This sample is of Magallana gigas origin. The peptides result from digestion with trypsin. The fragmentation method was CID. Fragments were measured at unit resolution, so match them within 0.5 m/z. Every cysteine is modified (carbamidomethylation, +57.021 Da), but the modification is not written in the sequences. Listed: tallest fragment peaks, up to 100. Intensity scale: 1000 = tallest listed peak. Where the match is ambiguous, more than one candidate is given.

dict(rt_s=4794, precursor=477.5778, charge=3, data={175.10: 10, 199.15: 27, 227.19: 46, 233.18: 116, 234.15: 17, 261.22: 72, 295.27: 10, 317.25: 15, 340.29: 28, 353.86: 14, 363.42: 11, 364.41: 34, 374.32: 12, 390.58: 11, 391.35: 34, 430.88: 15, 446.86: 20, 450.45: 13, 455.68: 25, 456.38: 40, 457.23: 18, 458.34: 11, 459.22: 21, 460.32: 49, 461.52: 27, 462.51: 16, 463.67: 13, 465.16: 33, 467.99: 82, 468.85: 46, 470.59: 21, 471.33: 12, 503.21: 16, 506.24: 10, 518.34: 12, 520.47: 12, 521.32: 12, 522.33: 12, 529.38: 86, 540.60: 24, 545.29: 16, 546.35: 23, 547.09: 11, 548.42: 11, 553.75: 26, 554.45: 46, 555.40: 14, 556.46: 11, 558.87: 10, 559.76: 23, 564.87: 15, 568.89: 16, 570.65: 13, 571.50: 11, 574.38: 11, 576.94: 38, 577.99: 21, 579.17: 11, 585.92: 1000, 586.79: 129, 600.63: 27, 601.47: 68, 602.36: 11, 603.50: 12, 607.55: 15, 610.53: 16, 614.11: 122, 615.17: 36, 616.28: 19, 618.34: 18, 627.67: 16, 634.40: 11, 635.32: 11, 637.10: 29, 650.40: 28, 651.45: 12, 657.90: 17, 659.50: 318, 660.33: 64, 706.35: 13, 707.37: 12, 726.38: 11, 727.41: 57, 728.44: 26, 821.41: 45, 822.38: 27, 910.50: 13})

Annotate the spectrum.
391.35 = y6++ | 529.38 = y8++ +M[Oxidation]E | 585.92 = y9++ +L | 659.50 = y10++ +F | 233.18 = a2

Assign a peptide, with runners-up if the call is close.
LFLM[Oxidation]EYDDIKK
Conf.: almost certain

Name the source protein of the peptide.
protein-tyrosine-phosphatase (A0A8W8J8L1), residues 844 to 854 (other genes whose proteins hold it: 2).

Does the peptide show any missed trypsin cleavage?
1 missed: after K10.

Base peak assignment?
The peak at m/z 585.92 comes from y9++, that is, the last 9 residues (LMEYDDIKK), charge 2+.

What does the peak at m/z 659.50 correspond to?
m/z 659.50, ion y10++, the last 10 residues (FLMEYDDIKK), charge 2+.